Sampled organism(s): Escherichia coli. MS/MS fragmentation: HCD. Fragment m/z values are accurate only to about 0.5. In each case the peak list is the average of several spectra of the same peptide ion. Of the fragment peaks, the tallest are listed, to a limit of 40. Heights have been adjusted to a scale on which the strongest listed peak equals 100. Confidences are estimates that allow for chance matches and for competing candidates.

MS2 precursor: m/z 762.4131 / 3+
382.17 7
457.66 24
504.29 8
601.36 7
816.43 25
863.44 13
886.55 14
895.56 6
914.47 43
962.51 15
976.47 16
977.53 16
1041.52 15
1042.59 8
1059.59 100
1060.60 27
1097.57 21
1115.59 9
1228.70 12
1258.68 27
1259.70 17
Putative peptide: RN[+0.9840]SGLASQVISLPPFQVDLSR
How sure: possible, 55%
What each peak is: 914.47: b9, 1258.68: y11, 457.66: b9 2+, 1097.57: b11-NH3, 1259.70: y11 M+1, 1041.52: y9-NH3, 886.55: a9, 1042.59: y9-NH3 M+1